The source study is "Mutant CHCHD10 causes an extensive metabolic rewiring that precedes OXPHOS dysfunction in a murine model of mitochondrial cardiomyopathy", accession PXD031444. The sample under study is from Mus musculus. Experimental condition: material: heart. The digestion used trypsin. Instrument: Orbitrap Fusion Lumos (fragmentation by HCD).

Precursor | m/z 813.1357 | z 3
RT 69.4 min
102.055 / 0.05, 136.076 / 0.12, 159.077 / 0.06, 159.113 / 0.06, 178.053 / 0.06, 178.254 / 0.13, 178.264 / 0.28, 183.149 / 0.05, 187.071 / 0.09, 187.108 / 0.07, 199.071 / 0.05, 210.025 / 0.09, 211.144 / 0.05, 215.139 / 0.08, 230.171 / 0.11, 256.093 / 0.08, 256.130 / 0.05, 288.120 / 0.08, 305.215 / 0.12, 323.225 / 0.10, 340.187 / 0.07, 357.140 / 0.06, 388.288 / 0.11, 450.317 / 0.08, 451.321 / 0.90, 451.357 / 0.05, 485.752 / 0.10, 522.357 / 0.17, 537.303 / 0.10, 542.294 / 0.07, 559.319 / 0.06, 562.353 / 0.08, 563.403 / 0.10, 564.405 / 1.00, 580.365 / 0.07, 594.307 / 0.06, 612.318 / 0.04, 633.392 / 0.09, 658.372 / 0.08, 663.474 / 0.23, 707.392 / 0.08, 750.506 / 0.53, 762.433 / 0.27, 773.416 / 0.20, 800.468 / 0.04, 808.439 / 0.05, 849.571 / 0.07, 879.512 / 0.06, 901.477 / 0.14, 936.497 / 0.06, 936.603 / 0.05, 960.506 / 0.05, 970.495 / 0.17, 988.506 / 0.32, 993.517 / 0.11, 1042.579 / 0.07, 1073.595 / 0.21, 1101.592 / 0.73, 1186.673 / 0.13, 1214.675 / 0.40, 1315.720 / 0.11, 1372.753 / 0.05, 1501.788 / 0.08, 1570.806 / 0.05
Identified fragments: 451.321 is y1, 564.405 is y2, 663.474 is y3, 750.506 is y4, 849.571 is y5, 936.603 is y6, 559.319 is b5, 773.416 is b7, 901.477 is b8, 988.506 is b9, 1101.592 is b10, 1214.675 is b11, 1315.720 is b12, 1372.753 is b13, 1501.788 is b14, 542.294 is b5-NH3, 970.495 is b9-H2O, 485.752 is b9-H2O^2, 1570.806 is b15-H2O, 960.506 is a9, 1073.595 is a10, 1186.673 is a11, 159.077 is int. TG, 159.113 is int. SV-CO, 187.071 is int. GE, 187.108 is int. SV, 215.139 is int. TL, 288.120 is int. TGE, 102.055 is imm. E, 305.215 is whole tag
Rank 1: STTLRVDQSILTGESVSVIK(+304.21)
Posterior probability: 99%
Mods: a TMTpro tag on K20 | Formula: C99[13C]7H186N26[15N]2O36 | Theoretical neutral mass: 2436.3760 Da | Precursor mass error: +3.8 ppm | Backbone bonds with an ion: 14 of 19 | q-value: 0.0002 | Neutral mass: 2436.385 Da | Residues whose order the peaks leave open: S1-R5, V6-D7